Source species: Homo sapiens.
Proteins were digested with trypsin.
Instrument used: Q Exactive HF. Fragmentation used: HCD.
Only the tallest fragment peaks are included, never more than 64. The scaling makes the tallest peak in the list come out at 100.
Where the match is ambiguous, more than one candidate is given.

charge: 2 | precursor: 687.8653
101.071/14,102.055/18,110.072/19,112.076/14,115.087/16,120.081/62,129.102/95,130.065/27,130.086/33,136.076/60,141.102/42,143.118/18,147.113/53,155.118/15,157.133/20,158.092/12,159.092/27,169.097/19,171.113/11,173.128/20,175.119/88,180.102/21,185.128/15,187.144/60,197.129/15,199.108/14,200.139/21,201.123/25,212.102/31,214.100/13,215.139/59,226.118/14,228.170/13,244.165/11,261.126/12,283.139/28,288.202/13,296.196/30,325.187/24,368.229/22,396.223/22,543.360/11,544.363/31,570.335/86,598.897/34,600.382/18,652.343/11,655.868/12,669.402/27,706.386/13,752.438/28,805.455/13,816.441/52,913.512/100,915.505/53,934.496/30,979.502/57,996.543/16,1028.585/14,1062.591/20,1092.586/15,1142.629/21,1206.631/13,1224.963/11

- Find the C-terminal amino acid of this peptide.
  It is arginine (R).

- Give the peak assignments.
  101.071,Q immonium
136.076,Y immonium
141.102,a2
158.092,y1-NH3
169.097,b2
175.119,y1
283.139,b3
288.202,y2
325.187,internal-PNL
368.229,a4
396.223,b4
570.335,y5
652.343,y11++
669.402,y6
752.438,y7-CH4SO
816.441,y7
915.505,y8-CH4SO
979.502,y8
1028.585,y9-CH4SO
1092.586,y9
1142.629,y10-CH4SO
1206.631,y10

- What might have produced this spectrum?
  APNLYM[Oxidation]VPQGIR (99%)

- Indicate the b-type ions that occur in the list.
  b2, b3 and b4.

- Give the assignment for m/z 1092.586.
  Identity of m/z 1092.586: y9 - the last 9 residues (LYMVPQGIR), charge 1+.

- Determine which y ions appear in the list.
  y1, y2, y5, y6, y7, y8, y9, y10 and y11.

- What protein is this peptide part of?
  Myoferlin (MYOF, Q9NZM1), residues 1287 to 1298.